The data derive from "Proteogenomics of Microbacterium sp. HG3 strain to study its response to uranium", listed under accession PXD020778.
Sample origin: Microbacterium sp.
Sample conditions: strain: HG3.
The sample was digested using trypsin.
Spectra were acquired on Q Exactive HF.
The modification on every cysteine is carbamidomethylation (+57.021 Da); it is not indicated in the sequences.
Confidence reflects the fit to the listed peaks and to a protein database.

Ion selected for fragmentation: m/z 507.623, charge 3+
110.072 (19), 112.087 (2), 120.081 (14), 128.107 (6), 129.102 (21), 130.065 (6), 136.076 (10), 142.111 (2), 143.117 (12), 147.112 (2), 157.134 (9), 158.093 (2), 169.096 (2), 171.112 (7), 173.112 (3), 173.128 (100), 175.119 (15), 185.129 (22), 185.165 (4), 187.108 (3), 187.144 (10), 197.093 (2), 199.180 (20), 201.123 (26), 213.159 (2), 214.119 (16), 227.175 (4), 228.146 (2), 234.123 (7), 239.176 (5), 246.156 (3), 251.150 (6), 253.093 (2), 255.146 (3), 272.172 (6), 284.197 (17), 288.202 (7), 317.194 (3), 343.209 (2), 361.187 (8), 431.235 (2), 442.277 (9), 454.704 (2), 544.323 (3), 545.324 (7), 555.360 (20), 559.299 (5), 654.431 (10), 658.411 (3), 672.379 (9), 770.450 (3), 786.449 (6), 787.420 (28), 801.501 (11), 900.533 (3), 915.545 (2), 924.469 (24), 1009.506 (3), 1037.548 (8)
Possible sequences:
1) TVIAVLHDLNQAAR: 0.99
Chemical formula: C66H113N21O20
Calculated mass: 1519.8471 Da
Intensity explained: 52%
Cleavages seen: 8 of 13
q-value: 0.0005
Measured neutral mass: 1519.847 Da
Order taken from the database: T1-V2, I3-V5, H7-D8, N10-Q11
What each peak is: 173.128: a2, 201.123: b2, 924.469: y8, 185.129: int IA, 110.072: H immonium, 284.197: int VIA, 175.119: y1, 143.117: int AV-CO, 672.379: y6, 157.134: int IA-CO, 1037.548: y9, 171.112: int AV, 251.150: int LH, 559.299: y5, 185.165: int VI-CO, 317.194: y3, 246.156: y2, 158.093: y1-NH3, 253.093: int HD, 112.087: R-NH3 immonium, 213.159: int VI, 228.146: y2-H2O
Probable co-eluting peptide: VNFVLVAPR, charge 2, m/z 507.81; its peaks: 214.119: b2, 272.172: y2, 343.209: y3, 361.187: b3, 442.277: y4, 555.360: y5, 654.431: y6, 801.501: y7, 915.545: y8